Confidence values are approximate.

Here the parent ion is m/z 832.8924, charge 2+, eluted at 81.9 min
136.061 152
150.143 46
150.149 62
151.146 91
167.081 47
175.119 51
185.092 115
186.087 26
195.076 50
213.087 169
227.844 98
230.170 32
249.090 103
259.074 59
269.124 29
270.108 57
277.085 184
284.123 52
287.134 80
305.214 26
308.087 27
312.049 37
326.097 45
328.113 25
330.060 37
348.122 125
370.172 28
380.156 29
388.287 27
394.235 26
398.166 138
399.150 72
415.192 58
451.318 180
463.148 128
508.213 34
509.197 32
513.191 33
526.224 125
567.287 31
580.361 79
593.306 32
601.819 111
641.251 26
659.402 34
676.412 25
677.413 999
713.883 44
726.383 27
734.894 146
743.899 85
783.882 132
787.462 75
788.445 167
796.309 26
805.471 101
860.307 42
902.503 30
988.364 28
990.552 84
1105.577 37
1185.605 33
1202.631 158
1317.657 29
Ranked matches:
- M[Oxidation]EADPDGQQPEK[TMTpro] (firm, 99%)
Modified residues: oxidation on M1 and a TMTpro tag on K12
Chemical formula: C62[13C]7H110N16[15N]2O27S
Error: +1.1 ppm
Matched intensity: 66%
Backbone bonds with an ion: 9 of 11
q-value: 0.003
From protein: SWI/SNF complex subunit SMARCC1 (SMARCC1, Q92922)
Protein's organism: Homo sapiens
Measured neutral mass: 1663.770 Da
Stretches of unproven order: M1-E2, G7-Q8
Interpreted peaks:
| m/z | ion |
|---|---|
| 186.09 | int(GQ) |
| 213.09 | b2-CH4SO |
| 249.09 | a2 |
| 259.07 | b2-H2O |
| 270.11 | int(PDG) |
| 277.09 | b2 |
| 284.12 | b3-CH4SO |
| 305.21 | whole tag |
| 328.11 | int(DPD) |
| 348.12 | b3 |
| 398.17 | int(PDGQ) |
| 399.15 | b4-CH4SO |
| 451.32 | y1 |
| 463.15 | b4 |
| 526.22 | int(PDGQQ) |
| 580.36 | y2 |
| 593.31 | y8-NH3++ |
| 601.82 | y8++ |
| 659.40 | y3-H2O |
| 677.41 | y3 |
| 787.46 | y4-H2O |
| 788.45 | y4-NH3 |
| 796.31 | b8-CH4SO |
| 805.47 | y4 |
| 860.31 | b8 |
| 988.36 | b9 |
| 990.55 | y6 |
| 1105.58 | y7 |
| 1185.61 | y8-NH3 |
| 1202.63 | y8 |
| 1317.66 | y9 |

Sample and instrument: Organism of origin: Homo sapiens. Sample details: method: TMTpro 18-plex, Orbitrap HCD MS2. Protein digestion was performed with trypsin. Peptides were fragmented with HCD.